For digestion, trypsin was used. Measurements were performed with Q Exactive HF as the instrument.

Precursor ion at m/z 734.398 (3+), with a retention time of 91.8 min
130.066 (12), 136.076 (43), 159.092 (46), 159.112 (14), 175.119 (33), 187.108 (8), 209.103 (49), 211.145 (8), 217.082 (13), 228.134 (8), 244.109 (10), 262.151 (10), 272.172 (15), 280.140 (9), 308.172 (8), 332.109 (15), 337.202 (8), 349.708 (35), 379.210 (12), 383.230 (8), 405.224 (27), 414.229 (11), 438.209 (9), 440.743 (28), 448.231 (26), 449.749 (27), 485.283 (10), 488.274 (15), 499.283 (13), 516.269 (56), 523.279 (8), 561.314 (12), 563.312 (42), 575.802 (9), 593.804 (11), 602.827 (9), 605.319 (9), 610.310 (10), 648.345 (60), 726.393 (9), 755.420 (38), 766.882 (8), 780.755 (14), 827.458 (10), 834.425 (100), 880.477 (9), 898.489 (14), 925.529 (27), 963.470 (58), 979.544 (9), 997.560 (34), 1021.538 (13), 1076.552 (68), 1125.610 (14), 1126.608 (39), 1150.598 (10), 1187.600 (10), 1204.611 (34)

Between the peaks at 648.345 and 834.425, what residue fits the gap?
The spacing comes out at 186.080. That corresponds to tryptophan (W), residue mass 186.079.

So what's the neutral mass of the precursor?
(m/z − 1.00728) × 3 = 2200.172 Da.

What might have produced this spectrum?
AHAVHPITAVQLEWSLWSR [90%]

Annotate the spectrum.
  159.092 imm W
  175.119 y_1
  209.103 b_2
  211.145 int PI
  228.134 int VQ
  262.151 y_2
  280.140 b_3
  308.172 int HAV
  379.210 b_4
  383.230 int PITA
  405.224 b_8-H2O^2+
  414.229 b_8^2+
  440.743 b_9-H2O^2+
  448.231 y_3
  449.749 b_9^2+
  488.274 a_5
  499.283 b_10^2+
  516.269 b_5
  561.314 y_4
  563.312 b_11^2+
  593.804 y_9-H2O^2+
  648.345 y_5
  827.458 b_8
  834.425 y_6
  880.477 b_9-H2O
  898.489 b_9
  963.470 y_7
  979.544 b_10-H2O
  997.560 b_10
  1076.552 y_8
  1125.610 b_11
  1204.611 y_9